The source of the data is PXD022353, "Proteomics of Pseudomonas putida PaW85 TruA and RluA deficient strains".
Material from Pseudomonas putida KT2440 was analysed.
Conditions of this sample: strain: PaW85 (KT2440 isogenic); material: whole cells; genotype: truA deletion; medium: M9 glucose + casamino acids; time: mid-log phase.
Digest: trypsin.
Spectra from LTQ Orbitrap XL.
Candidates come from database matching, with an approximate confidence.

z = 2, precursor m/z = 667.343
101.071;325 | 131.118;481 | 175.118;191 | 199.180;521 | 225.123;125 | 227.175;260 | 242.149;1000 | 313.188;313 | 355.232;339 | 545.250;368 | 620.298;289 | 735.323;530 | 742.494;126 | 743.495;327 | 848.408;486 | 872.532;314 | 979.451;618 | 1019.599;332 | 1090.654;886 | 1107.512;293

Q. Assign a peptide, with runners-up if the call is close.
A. ILQMLDSTEQR
Est. probability: 99%

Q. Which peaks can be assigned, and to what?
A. y1 = 175.118 | y5 = 620.298 | y6 = 735.323 | y7 = 848.408 | y8 = 979.451 | y9 = 1107.512 | b2 = 227.175 | b3 = 355.232 | y9-18^2+ = 545.250 | a2 = 199.180 | int. LQ = 242.149 | immonium Q = 101.071